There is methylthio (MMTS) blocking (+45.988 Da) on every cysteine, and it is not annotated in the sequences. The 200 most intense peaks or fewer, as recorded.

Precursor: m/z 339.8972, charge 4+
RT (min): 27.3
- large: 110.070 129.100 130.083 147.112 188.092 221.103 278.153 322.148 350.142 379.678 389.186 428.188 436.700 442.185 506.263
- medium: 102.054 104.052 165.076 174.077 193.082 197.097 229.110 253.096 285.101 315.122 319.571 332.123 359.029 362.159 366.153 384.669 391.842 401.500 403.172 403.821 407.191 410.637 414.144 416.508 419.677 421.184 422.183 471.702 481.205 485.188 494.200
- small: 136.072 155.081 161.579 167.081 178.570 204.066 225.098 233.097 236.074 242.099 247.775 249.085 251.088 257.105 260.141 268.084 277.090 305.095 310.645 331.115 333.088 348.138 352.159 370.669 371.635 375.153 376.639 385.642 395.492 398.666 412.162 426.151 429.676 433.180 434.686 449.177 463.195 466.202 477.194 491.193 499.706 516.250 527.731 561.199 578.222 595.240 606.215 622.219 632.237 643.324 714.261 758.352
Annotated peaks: y1 = 147.112, y2 = 278.153, y3 = 407.191, y4 = 506.263, y5 = 643.324, y6 = 758.352, y6++ = 379.678, y7++ = 436.700, b2 = 285.101, b3 = 414.144, b4 = 485.188, b6 = 714.261, b7++ = 426.151, y2-H2O = 260.141, y3-H2O = 389.186, y6-H2O++ = 370.669, y7-NH3++ = 428.188, y9-H2O++ = 527.731, b2-CH4SO = 221.103, b4-CH4SO = 421.184, a2 = 257.105, int. DHV = 352.159, int. NDHV = 466.202, int. DHVE = 481.205, immonium E = 102.054, immonium M = 104.052, immonium H = 110.070
Candidate peptides:
1. M[Oxidation]HEANDHVEMK, probability 99%
Modified residues: oxidation on M1
Calculated monoisotopic mass: 1355.5598 Da
Order not shown by the fragments: M1-H2

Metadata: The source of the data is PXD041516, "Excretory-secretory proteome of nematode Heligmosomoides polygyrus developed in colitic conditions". The specimen is from Heligmosomoides polygyrus bakeri. Sample conditions: material: excretory-secretory products; time: L4 stage (6 days post infection). Proteolytic enzyme: trypsin. The measurements were made on LTQ Orbitrap Elite.